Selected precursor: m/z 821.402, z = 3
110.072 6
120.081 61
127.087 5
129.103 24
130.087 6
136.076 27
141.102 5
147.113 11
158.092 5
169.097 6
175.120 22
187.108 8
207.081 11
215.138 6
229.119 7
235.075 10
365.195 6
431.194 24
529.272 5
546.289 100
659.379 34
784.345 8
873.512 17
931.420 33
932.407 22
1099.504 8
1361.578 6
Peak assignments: 110.072 = immonium H, 120.081 = immonium F, 129.103 = y1-18, 130.087 = y1-17, 141.102 = int PA-28, 147.113 = y1, 169.097 = int PA, 207.081 = a2, 215.138 = int TL, 229.119 = int VE, 235.075 = b2, 365.195 = int QVH, 431.194 = int PAFD, 529.272 = y5-17, 546.289 = y5, 659.379 = y6, 784.345 = b7, 873.512 = y8, 931.420 = b8, 1099.504 = b10, 1361.578 = b12
Call: M[+31.9898]AGQVHQFPAFDVETLLPSNTK (0.40) / none of these (0.60)
Neutral mass: 2461.184 Da

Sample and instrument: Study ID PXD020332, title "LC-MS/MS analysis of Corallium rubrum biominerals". The sample is from Corallium rubrum. Experimental condition: material: axial skeleton; extract: insoluble organic matrix (acetic acid insoluble); setting: aquarium-cultured colonies, 18 °C seawater. Protease used: trypsin. Spectra from Q Exactive HF.